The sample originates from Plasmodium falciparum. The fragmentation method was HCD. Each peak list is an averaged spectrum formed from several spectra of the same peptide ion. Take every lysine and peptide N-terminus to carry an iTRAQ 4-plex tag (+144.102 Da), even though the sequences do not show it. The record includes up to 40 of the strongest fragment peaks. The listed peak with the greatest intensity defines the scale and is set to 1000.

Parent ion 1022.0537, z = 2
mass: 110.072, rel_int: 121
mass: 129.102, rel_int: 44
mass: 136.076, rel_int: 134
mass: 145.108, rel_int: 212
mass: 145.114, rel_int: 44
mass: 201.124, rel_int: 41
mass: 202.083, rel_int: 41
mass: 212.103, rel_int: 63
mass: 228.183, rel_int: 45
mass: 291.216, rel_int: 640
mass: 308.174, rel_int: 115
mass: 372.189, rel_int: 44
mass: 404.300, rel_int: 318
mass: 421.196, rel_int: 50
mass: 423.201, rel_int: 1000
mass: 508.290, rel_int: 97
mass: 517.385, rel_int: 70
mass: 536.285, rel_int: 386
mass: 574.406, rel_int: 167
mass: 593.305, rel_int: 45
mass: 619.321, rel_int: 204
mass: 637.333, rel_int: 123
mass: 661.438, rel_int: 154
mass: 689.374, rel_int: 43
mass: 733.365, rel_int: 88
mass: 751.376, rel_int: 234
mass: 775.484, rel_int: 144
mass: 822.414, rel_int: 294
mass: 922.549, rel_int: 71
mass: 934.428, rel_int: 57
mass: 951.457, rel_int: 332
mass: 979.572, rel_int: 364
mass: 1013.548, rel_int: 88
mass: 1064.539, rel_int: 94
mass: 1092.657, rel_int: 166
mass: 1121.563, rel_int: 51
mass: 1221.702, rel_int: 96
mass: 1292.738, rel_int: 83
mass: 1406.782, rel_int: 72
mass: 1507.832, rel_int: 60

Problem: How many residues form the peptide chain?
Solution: The peptide is 16 residues long.

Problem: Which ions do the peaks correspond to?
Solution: {"291.22": "y1", "404.30": "y2", "517.39": "y3", "574.41": "y4", "661.44": "y5", "775.48": "y6", "922.55": "y7", "979.57": "y8", "1092.66": "y9", "1221.70": "y10", "1292.74": "y11", "1406.78": "y12", "1507.83": "y13", "308.17": "b1", "423.20": "b2", "536.29": "b3", "637.33": "b4", "751.38": "b5", "822.41": "b6", "951.46": "b7", "1064.54": "b8", "1121.56": "b9", "619.32": "b4-H2O", "733.37": "b5-H2O", "934.43": "b7-NH3", "508.29": "a3", "1013.55": "precursor-NH3++", "202.08": "int(NS)", "372.19": "int(NSGL)", "136.08": "Y immonium", "145.11": "tag ion"}

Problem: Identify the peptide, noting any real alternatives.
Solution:
1. YDITNAEIGFNSGLIK - very strong

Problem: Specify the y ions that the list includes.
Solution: y1, y2, y3, y4, y5, y6, y7, y8, y9, y10, y11, y12 and y13.

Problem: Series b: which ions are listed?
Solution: b1, b2, b3, b4, b5, b6, b7, b8 and b9.

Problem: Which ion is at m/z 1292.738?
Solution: m/z 1292.738 represents y11, namely the last 11 residues (AEIGFNSGLIK), charge 1+.